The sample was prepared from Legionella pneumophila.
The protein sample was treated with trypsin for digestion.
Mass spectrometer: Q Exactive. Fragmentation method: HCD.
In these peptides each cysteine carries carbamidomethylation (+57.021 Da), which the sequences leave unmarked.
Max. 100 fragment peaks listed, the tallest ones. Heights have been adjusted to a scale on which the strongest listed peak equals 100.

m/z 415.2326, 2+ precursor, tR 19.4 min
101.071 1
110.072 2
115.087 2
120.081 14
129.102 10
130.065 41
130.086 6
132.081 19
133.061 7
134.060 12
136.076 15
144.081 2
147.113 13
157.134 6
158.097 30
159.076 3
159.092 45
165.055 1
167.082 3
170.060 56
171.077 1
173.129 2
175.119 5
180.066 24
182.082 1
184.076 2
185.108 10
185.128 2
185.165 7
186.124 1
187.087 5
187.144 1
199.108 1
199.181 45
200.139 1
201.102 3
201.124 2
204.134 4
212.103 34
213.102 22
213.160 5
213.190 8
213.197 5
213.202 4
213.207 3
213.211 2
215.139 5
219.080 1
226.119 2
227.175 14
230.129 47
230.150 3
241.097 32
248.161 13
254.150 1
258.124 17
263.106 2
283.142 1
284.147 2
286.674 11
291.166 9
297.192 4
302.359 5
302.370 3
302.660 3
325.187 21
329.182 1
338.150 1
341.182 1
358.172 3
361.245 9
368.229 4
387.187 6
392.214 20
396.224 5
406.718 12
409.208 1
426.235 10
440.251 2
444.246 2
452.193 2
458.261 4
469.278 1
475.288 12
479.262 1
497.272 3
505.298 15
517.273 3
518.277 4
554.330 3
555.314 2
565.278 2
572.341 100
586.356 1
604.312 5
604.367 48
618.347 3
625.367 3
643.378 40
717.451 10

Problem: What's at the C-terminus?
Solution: Lysine, i.e. K.

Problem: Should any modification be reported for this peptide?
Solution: Negative.

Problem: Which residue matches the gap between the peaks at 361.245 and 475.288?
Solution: For a gap of 114.043, the match is asparagine (N), with residue mass 114.043.

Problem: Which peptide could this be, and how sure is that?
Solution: WAPNITK
Match confidence: high
Runners-up: none in contention

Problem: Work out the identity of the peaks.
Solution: 129.102: y1-H2O; 130.086: y1-NH3; 147.113: y1; 159.092: immonium W; 230.129: a2; 230.150: y2-H2O; 248.161: y2; 258.124: b2; 283.142: internal-APN; 286.674: y5++; 325.187: internal-PNI; 329.182: internal-NIT; 361.245: y3; 396.224: internal-APNI; 406.718: parent-NH3++; 426.235: internal-PNIT; 452.193: b4-NH3; 458.261: y4-NH3; 475.288: y4; 554.330: y5-H2O; 555.314: y5-NH3; 565.278: b5-NH3; 572.341: y5; 625.367: y6-H2O; 643.378: y6

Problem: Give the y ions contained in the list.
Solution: y1, y2, y3, y4, y5 and y6.

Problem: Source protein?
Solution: Cytochrome C (C3928_15345, A0A2S6EUE1), residues 276 to 282; the same sequence is also encoded elsewhere (other genes: 6).

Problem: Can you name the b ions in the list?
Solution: b2.

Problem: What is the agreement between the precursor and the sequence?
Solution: Using the theoretical m/z of 415.2320, one obtains an error of +1.5 ppm.